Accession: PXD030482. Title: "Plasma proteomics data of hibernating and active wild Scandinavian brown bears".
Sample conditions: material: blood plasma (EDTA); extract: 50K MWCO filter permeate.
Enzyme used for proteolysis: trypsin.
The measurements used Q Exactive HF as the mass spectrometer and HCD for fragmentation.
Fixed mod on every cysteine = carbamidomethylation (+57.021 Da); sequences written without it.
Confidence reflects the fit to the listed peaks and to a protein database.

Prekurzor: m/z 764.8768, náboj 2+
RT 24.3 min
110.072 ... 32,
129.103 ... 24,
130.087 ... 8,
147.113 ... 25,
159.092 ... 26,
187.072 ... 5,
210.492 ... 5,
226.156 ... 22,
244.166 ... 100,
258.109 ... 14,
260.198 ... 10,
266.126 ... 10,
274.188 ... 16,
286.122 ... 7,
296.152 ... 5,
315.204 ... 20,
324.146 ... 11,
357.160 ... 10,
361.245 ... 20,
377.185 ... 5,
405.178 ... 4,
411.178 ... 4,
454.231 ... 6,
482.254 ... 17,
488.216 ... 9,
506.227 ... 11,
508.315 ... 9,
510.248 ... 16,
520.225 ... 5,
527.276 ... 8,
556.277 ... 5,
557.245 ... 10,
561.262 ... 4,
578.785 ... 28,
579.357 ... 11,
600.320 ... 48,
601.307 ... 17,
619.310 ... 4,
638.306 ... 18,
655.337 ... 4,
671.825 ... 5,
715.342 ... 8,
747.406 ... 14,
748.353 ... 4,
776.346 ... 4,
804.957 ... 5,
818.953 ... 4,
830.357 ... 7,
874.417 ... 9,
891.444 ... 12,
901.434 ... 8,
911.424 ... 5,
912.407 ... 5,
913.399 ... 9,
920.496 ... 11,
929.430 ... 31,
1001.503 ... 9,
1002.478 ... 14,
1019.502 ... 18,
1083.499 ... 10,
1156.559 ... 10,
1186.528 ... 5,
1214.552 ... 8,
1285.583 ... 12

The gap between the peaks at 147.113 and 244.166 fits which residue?
The separation is 97.053, consistent with proline (P) at residue mass 97.053.

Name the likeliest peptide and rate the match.
VSWHQQYPGMAPK
Match confidence: 99%

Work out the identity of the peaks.
147.113 y1; 244.166 y2; 315.204 y3; 600.320 y6; 891.444 y8; 1019.502 y9; 1156.559 y10; 578.785 y10(2+); 671.825 y11(2+); 715.342 y12(2+); 510.248 b4; 638.306 b5; 929.430 b7; 1083.499 b9; 1214.552 b10; 1285.583 b11; 129.103 y1-H2O; 130.087 y1-NH3; 226.156 y2-H2O; 874.417 y8-NH3; 1002.478 y9-NH3; 748.353 b6-H2O; 911.424 b7-H2O; 912.407 b7-NH3; 482.254 a4; 901.434 a7; 266.126 int HQ; 286.122 int PGM; 296.152 int WH-CO; 324.146 int WH; 357.160 int PGMA; 411.178 int SWH; 557.245 int HQQY; 110.072 immonium H; 159.092 immonium W

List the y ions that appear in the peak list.
y1, y2, y3, y6, y8, y9, y10, y11 and y12.

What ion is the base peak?
The identity of the m/z 244.166 peak is y2: the last 2 residues (PK), charge 1+.